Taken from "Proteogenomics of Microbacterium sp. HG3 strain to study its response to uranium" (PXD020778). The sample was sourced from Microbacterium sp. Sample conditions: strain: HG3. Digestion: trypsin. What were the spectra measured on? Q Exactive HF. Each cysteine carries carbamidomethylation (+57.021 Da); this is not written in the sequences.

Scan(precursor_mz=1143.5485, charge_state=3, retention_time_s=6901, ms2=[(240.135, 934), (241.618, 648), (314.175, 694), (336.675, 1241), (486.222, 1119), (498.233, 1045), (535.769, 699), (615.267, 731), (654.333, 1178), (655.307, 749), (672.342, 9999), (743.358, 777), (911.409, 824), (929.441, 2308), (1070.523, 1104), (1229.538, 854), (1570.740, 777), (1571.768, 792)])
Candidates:
- ALEGDEKWTQAILDLM(+15.99)QAVDDSVPDPERDR (confidence 0.60)
Neutral mass: 3427.624 Da
Peak identities:
314.175	b3
336.675	y5(2+)
486.222	b5
498.233	internal DPER
535.769	y9(2+)
615.267	b6
654.333	y5-H2O
655.307	y5-NH3
672.342	y5
743.358	b7
911.409	b8-H2O
929.441	b8
1070.523	y9